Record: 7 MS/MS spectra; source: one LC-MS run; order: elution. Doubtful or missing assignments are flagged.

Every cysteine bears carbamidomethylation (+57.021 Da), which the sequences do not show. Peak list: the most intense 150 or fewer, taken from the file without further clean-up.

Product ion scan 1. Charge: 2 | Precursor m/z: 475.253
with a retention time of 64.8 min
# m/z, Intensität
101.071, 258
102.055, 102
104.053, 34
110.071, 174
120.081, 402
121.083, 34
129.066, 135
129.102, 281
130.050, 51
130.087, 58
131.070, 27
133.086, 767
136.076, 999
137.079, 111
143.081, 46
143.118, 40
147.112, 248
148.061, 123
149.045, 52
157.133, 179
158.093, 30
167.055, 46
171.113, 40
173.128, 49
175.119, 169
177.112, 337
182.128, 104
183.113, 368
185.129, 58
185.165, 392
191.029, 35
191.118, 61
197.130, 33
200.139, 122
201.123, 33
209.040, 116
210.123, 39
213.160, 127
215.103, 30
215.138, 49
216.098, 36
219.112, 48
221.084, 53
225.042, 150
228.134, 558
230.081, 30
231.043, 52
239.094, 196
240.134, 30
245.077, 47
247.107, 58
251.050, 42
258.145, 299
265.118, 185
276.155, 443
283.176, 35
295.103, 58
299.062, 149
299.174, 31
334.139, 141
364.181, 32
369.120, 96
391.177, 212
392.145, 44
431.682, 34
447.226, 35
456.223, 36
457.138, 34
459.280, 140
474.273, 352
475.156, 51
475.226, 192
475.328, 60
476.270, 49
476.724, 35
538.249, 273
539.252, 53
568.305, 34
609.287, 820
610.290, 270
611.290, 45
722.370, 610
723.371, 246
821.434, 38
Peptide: unidentified

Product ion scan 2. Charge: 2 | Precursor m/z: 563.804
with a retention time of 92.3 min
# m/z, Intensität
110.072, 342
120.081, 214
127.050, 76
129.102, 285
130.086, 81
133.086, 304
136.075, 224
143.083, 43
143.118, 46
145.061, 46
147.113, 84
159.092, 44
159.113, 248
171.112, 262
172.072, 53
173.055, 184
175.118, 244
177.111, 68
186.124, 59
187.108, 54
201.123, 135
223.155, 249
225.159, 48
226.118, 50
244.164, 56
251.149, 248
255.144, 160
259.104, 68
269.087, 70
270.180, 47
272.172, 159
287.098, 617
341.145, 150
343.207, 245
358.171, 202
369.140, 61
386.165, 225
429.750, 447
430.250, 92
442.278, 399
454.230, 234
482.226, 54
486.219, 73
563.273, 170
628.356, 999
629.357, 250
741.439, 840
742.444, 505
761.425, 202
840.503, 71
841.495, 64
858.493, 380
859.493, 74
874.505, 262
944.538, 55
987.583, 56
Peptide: N[Deamidated]GNVLWVAPR
Estimated probability: 0.85
Alternatives: NGN[Deamidated]VLWVAPR (prob. 0.10)
Ion assignments, assuming the first: [(143.118, "VA-CO internal"), (145.061, "a2"), (159.092, "immonium W"), (171.112, "VA internal"), (172.072, "GN internal"), (173.055, "b2"), (175.118, "y1"), (255.144, "y2-NH3"), (259.104, "a3"), (269.087, "b3-H2O"), (272.172, "y2"), (287.098, "b3"), (343.207, "y3"), (358.171, "a4"), (369.140, "b4-NH3"), (386.165, "b4"), (442.278, "y4"), (482.226, "b5-NH3"), (628.356, "y5"), (629.357, "y5 13C"), (741.439, "y6"), (742.444, "y6 13C"), (840.503, "y7")]

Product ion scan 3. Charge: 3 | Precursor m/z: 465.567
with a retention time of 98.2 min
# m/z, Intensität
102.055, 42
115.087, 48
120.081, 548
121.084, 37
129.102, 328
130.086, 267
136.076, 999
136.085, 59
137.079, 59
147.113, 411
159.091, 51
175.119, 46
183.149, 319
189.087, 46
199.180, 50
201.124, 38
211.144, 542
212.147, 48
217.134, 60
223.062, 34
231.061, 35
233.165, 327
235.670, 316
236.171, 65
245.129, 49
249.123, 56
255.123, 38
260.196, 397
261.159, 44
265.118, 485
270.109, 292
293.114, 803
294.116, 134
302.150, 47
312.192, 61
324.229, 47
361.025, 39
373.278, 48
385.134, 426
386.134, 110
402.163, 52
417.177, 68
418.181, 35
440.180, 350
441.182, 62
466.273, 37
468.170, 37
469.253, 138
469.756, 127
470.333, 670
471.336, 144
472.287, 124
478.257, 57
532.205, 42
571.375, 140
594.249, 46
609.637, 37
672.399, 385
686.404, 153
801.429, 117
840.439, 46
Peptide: no reliable match

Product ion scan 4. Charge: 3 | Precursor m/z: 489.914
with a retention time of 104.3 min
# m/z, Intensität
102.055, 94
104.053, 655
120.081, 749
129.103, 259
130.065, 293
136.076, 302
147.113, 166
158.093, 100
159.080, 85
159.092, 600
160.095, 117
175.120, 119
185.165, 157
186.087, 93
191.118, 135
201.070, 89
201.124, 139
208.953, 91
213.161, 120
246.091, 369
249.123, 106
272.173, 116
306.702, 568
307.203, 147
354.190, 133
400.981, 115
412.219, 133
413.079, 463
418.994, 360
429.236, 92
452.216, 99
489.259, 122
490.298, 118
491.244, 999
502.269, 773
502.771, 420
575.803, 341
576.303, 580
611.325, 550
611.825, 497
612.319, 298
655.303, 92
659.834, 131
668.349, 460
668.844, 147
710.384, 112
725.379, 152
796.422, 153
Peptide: MNAFFEDAIRPR as its M+1 isotope
Estimated probability: 0.99
Ion assignments: [(102.055, "immonium E"), (104.053, "immonium M"), (120.081, "immonium F"), (158.093, "y1-NH3"), (175.120, "y1"), (186.087, "NA internal"), (246.091, "b2"), (272.173, "y2"), (306.702, "y5++"), (307.203, "y5++ 13C"), (502.269, "y8++"), (502.771, "y8++ 13C"), (575.803, "y9++"), (576.303, "y9++ 13C"), (611.325, "y10++"), (611.825, "y10++ 13C"), (659.834, "y11-NH3++"), (668.349, "y11++"), (710.384, "y6-NH3")]

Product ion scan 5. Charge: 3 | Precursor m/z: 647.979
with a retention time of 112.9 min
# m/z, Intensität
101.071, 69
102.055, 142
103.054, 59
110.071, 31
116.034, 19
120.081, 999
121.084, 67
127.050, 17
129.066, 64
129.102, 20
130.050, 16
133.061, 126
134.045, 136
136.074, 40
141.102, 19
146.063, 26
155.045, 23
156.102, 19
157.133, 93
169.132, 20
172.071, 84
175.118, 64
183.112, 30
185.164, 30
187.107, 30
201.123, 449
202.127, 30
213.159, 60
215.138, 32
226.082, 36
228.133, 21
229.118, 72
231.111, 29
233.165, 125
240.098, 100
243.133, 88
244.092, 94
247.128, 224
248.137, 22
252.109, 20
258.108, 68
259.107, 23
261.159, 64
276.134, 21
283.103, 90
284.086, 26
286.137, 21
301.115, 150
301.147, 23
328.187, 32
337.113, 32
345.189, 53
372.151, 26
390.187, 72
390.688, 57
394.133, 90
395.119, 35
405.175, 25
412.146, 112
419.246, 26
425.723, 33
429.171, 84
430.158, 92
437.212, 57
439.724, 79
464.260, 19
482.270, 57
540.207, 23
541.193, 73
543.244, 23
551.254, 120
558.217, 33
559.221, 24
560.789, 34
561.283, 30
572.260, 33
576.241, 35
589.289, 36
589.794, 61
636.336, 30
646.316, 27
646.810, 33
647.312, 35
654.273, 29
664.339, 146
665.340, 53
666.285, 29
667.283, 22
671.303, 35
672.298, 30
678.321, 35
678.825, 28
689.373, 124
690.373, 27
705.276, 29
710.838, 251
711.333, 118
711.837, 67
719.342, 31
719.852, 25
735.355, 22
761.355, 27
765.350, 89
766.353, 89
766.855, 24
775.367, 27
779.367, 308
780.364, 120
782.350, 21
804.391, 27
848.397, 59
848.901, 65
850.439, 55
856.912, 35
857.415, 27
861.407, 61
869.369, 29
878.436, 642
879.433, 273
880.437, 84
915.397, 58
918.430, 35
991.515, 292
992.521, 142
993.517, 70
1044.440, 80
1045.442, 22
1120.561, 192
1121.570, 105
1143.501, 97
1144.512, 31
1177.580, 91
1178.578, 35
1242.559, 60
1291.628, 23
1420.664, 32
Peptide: DLGN[Deamidated]SVLVVEHDEDMIR
Estimated probability: 0.60
Ion assignments: [(102.055, "immonium E"), (110.071, "immonium H"), (175.118, "y1"), (201.123, "a2"), (202.127, "a2 13C"), (229.118, "b2"), (286.137, "b3"), (419.246, "y3"), (572.260, "y9++"), (678.321, "y11++"), (678.825, "y11++ 13C"), (719.342, "y12-NH3++"), (848.397, "y15-H2O++"), (848.901, "y15-H2O++ 13C"), (915.397, "y7"), (1044.440, "y8"), (1045.442, "y8 13C"), (1143.501, "y9"), (1144.512, "y9 13C"), (1242.559, "y10")]

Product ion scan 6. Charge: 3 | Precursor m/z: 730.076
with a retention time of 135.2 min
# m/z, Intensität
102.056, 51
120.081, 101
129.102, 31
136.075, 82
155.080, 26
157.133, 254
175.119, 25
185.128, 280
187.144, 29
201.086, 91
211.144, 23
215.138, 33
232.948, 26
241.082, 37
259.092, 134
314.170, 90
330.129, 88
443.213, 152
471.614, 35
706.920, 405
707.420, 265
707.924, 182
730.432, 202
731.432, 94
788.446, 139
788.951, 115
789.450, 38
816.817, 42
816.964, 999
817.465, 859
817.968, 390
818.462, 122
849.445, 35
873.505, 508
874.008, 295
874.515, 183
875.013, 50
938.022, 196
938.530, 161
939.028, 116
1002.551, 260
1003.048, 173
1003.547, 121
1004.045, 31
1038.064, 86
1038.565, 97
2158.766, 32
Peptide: unidentified

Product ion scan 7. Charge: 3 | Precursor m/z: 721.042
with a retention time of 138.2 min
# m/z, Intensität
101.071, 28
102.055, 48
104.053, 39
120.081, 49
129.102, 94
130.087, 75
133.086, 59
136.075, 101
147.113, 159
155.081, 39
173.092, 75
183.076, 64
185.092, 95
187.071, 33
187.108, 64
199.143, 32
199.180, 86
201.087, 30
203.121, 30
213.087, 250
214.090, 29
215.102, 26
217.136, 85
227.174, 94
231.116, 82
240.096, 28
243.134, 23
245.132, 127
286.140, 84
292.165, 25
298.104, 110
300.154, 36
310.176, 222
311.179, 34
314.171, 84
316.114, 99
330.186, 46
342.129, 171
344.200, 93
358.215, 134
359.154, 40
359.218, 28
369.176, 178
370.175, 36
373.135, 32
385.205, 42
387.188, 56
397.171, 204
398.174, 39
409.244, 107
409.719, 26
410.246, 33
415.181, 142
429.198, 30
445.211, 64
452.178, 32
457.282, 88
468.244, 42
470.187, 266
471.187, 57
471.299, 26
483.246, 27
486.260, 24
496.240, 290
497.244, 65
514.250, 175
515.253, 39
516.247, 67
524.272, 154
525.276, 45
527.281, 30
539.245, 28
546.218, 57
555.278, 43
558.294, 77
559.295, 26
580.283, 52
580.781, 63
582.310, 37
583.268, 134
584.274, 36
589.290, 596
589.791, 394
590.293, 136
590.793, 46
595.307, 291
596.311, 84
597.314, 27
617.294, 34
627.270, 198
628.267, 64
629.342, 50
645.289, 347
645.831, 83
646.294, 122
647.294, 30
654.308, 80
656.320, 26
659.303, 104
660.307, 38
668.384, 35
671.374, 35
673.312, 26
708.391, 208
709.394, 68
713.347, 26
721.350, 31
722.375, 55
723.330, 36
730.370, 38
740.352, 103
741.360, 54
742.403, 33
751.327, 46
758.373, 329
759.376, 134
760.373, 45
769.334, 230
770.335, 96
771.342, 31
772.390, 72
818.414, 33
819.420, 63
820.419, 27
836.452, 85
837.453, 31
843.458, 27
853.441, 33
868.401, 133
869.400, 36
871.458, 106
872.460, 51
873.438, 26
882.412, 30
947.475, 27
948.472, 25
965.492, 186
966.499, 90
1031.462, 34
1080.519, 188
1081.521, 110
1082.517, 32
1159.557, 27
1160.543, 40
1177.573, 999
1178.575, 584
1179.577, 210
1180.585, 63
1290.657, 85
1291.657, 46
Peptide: unknown

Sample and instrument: The protease used was trypsin. Fragmentation: HCD; instrument: Q Exactive HF.